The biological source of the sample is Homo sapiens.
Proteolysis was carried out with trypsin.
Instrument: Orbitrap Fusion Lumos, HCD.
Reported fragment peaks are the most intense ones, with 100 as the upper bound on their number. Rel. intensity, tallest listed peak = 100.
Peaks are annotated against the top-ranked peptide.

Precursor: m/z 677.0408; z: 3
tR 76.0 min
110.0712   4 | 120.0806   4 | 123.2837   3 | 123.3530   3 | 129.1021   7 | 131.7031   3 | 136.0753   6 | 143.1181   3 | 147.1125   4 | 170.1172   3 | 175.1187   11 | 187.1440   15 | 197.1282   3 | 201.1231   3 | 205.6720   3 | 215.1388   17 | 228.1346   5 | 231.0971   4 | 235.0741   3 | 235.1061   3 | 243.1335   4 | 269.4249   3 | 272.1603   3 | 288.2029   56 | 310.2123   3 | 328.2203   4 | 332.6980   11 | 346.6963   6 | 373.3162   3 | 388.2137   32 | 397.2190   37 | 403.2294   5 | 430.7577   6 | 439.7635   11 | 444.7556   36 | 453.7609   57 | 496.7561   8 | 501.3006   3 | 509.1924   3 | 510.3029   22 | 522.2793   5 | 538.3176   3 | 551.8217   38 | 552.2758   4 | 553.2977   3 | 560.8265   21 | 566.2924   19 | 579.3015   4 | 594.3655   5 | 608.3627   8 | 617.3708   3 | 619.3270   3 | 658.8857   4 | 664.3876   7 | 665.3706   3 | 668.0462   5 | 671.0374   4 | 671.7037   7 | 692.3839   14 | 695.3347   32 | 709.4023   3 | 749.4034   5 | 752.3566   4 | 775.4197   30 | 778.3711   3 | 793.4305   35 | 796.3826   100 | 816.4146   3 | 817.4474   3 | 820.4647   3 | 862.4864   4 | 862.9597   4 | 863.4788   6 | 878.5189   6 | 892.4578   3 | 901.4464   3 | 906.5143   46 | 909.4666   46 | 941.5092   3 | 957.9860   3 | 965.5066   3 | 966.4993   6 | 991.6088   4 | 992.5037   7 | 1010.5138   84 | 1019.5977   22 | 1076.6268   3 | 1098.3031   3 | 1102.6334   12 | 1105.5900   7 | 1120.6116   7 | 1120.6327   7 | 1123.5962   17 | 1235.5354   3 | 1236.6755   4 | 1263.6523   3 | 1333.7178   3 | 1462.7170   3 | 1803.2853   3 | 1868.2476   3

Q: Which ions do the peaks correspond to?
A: 175.1187 = y1 +R, 288.2029 = y2 +L, 403.2294 = y3 +D, 566.2924 = y4 +Y, 695.3347 = y5 +E, 796.3826 = y6 +T, 909.4666 = y7 +L, 1010.5138 = y8 +T, 1123.5962 = y9 +L, 1236.6755 = y10 +L, 522.2793 = b4, 579.3015 = b5 +G, 692.3839 = b6 +I, 346.6963 = b6^2, 793.4305 = b7 +T, 397.2190 = b7^2, 906.5143 = b8 +L, 453.7609 = b8^2, 1019.5977 = b9 +L, 510.3029 = b9^2, 560.8265 = b10^2 +T, 617.3708 = b11^2 +L, 778.3711 = y6-18, 992.5037 = y8-18, 496.7561 = y8-18^2, 1105.5900 = y9-18, 553.2977 = y9-18^2, 775.4197 = b7-18, 388.2137 = b7-18^2, 444.7556 = b8-18^2, 501.3006 = b9-18^2, 1102.6334 = b10-18, 551.8217 = b10-18^2, 608.3627 = b11-18^2, 658.8857 = b12-18^2, 664.3876 = a6, 878.5189 = a8, 991.6088 = a9, 671.0374 = precursor-18^3, 187.1440 = internal IT-28, 197.1282 = internal IT-18, 215.1388 = internal IT, 231.0971 = internal TE, 272.1603 = internal GIT, 310.2123 = internal ITL-18, 328.2203 = internal ITL, 110.0712 = immonium H, 136.0753 = immonium Y

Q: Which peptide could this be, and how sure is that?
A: HRLDGITLLTLTEYDLR
Confidence: high, 99%
Could also be: -

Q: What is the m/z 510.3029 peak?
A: m/z 510.3029 is b9^2: the first 9 residues (HRLDGITLL), charge 2+.

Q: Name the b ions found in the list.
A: b4, b5, b6, b7, b8, b9, b10 and b11.

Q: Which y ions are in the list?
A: y1, y2, y3, y4, y5, y6, y7, y8, y9 and y10.

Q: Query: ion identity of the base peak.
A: That's y6 at m/z 796.3826, in other words the last 6 residues (TEYDLR), charge 1+.